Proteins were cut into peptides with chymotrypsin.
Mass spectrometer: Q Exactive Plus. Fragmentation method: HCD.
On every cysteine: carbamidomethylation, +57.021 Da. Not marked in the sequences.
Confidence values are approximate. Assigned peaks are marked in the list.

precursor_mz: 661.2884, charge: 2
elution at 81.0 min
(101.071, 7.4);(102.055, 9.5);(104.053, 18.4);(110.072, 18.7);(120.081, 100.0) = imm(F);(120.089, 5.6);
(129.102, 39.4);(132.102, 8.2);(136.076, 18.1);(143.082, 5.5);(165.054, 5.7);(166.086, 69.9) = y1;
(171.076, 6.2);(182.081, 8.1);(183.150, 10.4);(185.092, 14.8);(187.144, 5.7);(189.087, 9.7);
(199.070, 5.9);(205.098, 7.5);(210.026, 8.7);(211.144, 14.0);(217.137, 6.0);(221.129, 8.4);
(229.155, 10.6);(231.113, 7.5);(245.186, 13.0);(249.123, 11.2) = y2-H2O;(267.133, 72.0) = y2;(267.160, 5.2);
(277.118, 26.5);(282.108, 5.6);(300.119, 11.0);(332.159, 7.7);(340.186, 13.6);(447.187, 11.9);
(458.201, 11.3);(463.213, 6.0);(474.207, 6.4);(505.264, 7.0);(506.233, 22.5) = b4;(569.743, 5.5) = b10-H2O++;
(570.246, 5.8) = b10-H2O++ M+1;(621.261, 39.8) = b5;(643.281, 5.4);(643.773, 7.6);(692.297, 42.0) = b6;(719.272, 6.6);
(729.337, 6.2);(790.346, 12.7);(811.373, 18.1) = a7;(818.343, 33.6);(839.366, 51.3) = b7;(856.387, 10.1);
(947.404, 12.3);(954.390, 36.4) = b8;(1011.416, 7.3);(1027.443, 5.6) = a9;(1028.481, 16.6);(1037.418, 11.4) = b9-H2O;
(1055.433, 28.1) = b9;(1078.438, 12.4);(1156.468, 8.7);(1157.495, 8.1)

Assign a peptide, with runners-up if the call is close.
RFSDDAFN[Deamidated]TTF
Conf.: 99%